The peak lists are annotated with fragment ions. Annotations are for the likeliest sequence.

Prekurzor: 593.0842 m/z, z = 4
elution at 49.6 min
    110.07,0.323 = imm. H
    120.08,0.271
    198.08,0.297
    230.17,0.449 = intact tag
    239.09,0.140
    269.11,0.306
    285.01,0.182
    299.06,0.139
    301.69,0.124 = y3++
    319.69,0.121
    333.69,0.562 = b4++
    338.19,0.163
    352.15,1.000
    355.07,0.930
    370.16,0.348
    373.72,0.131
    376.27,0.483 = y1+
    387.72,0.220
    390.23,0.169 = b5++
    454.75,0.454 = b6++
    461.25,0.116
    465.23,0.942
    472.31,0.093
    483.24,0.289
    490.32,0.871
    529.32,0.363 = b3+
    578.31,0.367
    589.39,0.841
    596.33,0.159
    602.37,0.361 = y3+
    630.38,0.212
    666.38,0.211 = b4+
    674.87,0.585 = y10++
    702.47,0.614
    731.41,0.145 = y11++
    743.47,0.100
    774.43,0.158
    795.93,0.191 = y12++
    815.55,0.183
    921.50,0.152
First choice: (+229.16)-ALDHLEIPNIITADPEK(+229.16) plus a sodium ion in place of a proton (+21.982 Da), site not determined
ID confidence: toss-up, 40%
Alternative assignments: -
Observed mass: 2368.308 Da

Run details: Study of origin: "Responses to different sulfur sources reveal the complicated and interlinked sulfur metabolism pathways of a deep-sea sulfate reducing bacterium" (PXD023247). The analysed material came from Oceanidesulfovibrio marinus. The sample: run type: fraction series; strain: CS1; material: cells. The protease used was trypsin. Instrument used: Q Exactive Plus. Fragmentation used: HCD.